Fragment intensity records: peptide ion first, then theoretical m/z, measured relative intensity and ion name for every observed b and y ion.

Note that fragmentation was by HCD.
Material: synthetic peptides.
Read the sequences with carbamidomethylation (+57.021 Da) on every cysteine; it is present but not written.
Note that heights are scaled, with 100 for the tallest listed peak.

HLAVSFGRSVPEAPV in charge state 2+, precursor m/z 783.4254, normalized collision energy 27
215.139 98 y2
251.150 100 b2
286.176 19 y3
322.187 23 b3
421.256 29 b4
508.288 5 b5
512.271 48 y5
527.793 12 b10++
576.320 5 b11++
640.841 24 b12++
655.356 3 b6
676.359 96 b13++
724.886 10 b14++
854.473 2 y8
868.479 2 b8
911.495 8 y9
955.511 2 b9
1054.579 56 b10
1058.563 9 y10
1145.595 35 y11
1244.663 23 y12
1280.675 13 b12
1315.700 77 y13
1351.712 44 b13
1428.785 12 y14

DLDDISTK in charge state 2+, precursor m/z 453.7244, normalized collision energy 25
147.113 4 y1
229.118 23 b2
248.160 4 y2
335.193 10 y3
339.669 1 y6++
344.145 4 b3
396.211 4 y7++
448.277 7 y4
459.172 3 b4
563.304 15 y5
572.256 1 b5
678.330 100 y6
791.415 1 y7

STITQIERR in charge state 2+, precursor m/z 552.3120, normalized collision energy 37
175.119 100 y1
189.087 54 b2
302.171 11 b3
331.220 52 y2
351.206 7 y5++
401.730 40 y6++
403.219 20 b4
458.272 34 y7++
460.263 6 y3
508.796 19 y8++
573.347 12 y4
644.361 2 b6
701.405 13 y5
773.404 2 b7
802.453 28 y6
915.537 6 y7
929.505 17 b8